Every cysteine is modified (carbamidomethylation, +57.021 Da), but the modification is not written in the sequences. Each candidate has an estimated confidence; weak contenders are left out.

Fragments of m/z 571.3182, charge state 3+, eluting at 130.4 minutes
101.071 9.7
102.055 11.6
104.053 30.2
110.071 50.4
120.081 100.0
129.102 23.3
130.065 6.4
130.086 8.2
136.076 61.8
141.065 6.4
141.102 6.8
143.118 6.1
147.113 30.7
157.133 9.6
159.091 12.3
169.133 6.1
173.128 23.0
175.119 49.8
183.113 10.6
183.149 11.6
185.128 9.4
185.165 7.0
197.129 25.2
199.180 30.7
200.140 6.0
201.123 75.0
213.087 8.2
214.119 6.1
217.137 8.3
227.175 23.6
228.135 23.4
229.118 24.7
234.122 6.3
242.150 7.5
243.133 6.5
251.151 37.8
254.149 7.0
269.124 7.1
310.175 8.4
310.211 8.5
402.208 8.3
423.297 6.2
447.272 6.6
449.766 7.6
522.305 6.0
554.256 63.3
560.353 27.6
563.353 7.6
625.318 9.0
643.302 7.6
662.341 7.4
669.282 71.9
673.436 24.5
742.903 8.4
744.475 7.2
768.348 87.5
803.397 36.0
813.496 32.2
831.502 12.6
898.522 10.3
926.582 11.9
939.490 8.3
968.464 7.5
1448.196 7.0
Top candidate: LHPVILASIVDSYER
ID confidence: 99%
Alternatives: none
Modified residues: none
Elemental formula: C78H126N20O23
Error: +1.3 ppm
Cleavages seen: 10 of 14
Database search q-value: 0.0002
Source protein: Eukaryotic translation initiation factor 3 subunit F (EIF3F, O00303)
Protein positions: 94-108
Organism: Homo sapiens
Order not fixed by the main ion series: L1-H2, P3-V4, S12-E14
Assignments:
- imm. E, 102.055
- imm. H, 110.071
- imm. Y, 136.076
- internal-LA-CO, 157.133
- internal-PV-CO, 169.133
- internal-SI-CO, 173.128
- y1, 175.119
- internal-SI-H2O, 183.113
- internal-LA, 185.128
- internal-PV, 197.129
- internal-IL-CO, 199.180
- internal-SI, 201.123
- internal-IL, 227.175
- b2, 251.151
- internal-PVI, 310.211
- internal-PVIL, 423.297
- b4, 447.272
- y4, 554.256
- b5, 560.353
- y5, 669.282
- b6, 673.436
- b7, 744.475
- y6, 768.348
- b8-H2O, 813.496
- b8, 831.502
- b9-H2O, 926.582
- y8, 968.464

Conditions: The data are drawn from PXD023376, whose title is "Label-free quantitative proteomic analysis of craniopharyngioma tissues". Source organism: Homo sapiens. Sample details: material: tumor tissue; clinical group: papillary craniopharyngioma. The protein sample was treated with trypsin for digestion. Spectra were acquired by HCD fragmentation; the instrument was Q Exactive Plus.